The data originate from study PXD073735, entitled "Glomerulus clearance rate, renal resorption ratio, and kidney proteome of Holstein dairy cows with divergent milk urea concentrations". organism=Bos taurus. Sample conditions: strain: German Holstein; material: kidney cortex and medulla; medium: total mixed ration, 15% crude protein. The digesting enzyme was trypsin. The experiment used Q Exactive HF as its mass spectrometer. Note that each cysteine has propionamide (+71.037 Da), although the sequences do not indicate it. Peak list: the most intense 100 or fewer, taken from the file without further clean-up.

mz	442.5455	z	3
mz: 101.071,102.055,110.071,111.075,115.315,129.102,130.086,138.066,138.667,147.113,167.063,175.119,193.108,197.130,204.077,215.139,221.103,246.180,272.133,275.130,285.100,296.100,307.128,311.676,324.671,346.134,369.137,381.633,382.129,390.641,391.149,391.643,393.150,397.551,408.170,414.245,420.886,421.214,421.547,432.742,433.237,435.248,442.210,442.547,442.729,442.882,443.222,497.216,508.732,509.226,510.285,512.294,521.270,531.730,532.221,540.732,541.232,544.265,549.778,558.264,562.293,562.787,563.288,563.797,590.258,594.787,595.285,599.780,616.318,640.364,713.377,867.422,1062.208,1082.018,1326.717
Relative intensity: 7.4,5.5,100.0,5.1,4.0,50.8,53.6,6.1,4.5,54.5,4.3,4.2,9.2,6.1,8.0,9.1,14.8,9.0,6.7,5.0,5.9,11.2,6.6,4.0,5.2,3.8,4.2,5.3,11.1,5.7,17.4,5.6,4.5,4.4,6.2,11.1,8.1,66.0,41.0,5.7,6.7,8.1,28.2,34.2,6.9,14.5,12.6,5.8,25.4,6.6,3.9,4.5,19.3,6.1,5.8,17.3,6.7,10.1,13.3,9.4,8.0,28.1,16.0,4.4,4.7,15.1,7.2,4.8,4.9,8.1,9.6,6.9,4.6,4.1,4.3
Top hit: HM(+15.99)GN(+0.98)RPPEGSVK (confidence 95%)
PTMs: oxidation on M2 and deamidation on N4 | Theoretical neutral mass: 1324.6194 Da | Error: -3.6 ppm | Share of listed intensity explained: 64% | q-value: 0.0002 | Protein's organism: Bos taurus | Neutral mass: 1324.615 Da
Interpreted peaks:
mz,ion
102.055,imm E
110.071,imm H
111.075,imm H isotope
129.102,y1-H2O
130.086,y1-NH3
147.113,y1
221.103,b2-CH4SO
246.180,y2
272.133,int N(+0.98)R
285.100,b2
307.128,b5^2
393.150,b4-CH4SO
421.214,precursor-CH4SO^3
421.547,precursor-CH4SO^3 isotope
435.248,y8^2
442.547,precursor^3
442.882,precursor^3 isotope
497.216,b9^2
521.270,y10^2
531.730,b10-H2O^2
532.221,b10-NH3^2
540.732,b10^2
541.232,b10^2 isotope
562.787,y11-CH4SO^2
563.288,y11-CH4SO^2 isotope
590.258,b11^2
594.787,y11^2
595.285,y11^2 isotope
616.318,y6
713.377,y7